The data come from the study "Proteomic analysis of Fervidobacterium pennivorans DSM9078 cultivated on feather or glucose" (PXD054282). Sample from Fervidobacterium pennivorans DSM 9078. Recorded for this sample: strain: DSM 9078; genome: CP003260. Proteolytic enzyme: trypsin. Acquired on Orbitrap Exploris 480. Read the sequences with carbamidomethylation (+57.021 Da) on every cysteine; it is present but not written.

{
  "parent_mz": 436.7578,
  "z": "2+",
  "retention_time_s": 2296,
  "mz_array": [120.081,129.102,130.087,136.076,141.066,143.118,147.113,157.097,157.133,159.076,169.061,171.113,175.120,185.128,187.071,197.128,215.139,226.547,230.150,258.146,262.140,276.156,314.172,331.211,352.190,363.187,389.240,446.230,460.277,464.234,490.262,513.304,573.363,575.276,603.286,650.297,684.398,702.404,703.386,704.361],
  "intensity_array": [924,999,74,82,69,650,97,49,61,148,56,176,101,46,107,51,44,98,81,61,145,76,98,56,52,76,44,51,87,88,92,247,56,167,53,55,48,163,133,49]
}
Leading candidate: AVEIAIEK (almost certain, 99%)
PTMs: none
Calculated monoisotopic mass: 871.5015 Da
Error: -0.5 ppm
Share of listed intensity explained: 45%
Bond coverage: 6 of 7
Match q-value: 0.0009
Protein: Impact N-terminal domain-containing protein (Ferpe_1561, H9UDN5)
Protein positions: 121-128
Organism: Fervidobacterium pennivorans
Neutral mass: 871.501 Da
Identified fragments: 129.10 (y1-H2O) | 130.09 (y1-NH3) | 143.12 (a2) | 147.11 (y1) | 171.11 (b2) | 258.15 (y2-H2O) | 276.16 (y2) | 314.17 (int(EIA)) | 389.24 (y3) | 460.28 (y4) | 573.36 (y5) | 684.40 (y6-H2O) | 702.40 (y6)